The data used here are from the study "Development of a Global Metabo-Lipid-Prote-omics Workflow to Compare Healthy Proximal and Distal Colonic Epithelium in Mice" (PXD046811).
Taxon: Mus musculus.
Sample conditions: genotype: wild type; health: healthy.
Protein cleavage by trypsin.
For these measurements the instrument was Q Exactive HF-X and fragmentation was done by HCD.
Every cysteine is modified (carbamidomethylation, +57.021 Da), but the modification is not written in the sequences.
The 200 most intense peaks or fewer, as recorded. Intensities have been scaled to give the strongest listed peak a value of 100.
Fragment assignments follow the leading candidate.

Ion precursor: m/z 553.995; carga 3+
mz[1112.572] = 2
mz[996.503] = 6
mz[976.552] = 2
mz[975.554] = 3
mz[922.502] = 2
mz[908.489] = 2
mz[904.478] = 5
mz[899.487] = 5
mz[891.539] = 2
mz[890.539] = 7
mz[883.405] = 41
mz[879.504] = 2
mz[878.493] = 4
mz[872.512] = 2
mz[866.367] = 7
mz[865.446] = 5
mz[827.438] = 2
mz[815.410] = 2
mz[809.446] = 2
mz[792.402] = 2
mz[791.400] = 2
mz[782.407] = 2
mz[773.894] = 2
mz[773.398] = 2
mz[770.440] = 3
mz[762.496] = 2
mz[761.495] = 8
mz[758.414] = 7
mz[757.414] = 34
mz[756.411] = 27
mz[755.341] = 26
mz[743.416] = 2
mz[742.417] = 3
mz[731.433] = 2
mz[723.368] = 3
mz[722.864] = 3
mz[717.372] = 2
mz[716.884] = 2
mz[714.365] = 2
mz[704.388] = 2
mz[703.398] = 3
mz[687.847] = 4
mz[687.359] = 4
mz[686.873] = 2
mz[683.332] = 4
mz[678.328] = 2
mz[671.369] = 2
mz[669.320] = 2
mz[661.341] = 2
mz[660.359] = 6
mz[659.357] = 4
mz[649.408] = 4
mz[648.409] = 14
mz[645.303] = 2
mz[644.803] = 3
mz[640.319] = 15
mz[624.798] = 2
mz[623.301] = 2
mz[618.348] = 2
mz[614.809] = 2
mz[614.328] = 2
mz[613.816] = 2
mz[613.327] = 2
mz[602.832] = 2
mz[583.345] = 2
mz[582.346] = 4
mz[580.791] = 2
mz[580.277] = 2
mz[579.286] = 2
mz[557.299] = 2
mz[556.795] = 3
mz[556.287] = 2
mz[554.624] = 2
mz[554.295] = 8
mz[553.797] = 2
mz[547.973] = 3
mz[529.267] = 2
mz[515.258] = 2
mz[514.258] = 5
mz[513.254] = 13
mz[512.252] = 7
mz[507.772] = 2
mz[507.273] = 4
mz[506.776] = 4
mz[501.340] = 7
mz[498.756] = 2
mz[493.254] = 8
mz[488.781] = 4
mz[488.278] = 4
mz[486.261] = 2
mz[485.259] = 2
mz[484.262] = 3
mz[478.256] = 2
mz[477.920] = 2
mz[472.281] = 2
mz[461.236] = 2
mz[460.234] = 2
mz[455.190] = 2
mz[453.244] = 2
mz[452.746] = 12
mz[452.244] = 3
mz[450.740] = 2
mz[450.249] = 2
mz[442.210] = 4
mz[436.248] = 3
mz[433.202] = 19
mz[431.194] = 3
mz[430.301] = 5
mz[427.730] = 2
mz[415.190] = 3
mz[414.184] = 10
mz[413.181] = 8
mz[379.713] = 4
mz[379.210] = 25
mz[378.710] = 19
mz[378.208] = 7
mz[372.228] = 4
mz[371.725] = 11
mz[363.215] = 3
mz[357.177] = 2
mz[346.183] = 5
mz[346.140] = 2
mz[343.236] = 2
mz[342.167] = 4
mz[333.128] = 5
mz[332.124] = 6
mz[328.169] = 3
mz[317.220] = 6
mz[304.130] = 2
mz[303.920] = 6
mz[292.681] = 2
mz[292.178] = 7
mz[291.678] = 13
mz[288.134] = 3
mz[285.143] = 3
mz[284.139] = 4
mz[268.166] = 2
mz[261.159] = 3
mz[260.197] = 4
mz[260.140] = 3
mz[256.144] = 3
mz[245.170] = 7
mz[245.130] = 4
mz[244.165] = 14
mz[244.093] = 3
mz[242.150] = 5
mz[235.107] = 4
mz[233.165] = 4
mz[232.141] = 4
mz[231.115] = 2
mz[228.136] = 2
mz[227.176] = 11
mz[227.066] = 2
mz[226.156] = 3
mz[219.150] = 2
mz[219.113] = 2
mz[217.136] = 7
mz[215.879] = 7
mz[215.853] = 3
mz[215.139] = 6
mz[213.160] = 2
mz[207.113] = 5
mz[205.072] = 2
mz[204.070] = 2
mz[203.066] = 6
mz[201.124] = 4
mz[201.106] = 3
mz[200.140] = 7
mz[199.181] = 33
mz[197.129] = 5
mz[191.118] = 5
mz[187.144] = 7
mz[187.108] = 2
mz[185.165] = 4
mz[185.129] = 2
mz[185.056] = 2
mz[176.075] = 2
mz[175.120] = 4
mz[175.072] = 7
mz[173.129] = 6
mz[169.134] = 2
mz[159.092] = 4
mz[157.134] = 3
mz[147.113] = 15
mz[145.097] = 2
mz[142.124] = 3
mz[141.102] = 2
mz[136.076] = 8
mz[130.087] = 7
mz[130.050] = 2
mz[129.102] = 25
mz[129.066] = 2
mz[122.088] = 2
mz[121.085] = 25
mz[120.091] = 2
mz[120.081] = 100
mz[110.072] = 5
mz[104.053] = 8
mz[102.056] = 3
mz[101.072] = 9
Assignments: 147.113 y1; 260.197 y2; 317.220 y3; 430.301 y4; 501.340 y5; 648.409 y6; 761.495 y7; 890.539 y8; 671.369 b6; 770.440 b7; 899.487 b8; 450.249 b8^2+; 129.102 y1-18; 130.087 y1-17; 872.512 y8-18; 242.150 internal AIG; 461.236 internal ELFA; 102.056 E immonium; 120.081 F immonium; 121.085 F immonium 13C; 122.088 F immonium 13C2; 649.408 y6 13C; 762.496 y7 13C; 891.539 y8 13C
Putative peptide: KLKDEGVELFAIGIK
Confidence: 99%
Elemental formula: C77H130N18O22; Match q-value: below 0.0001; Protein: Collagen alpha-1(XII) chain (Col12a1, Q60847); Neutral mass: 1658.963 Da; Stretches of unproven order: K1-G6
Looks chimeric with: MPFLSISSPK (2+, m/z 553.80): 244.165 y2; 618.348 y6; 731.433 y7; 878.493 y8; 975.554 y9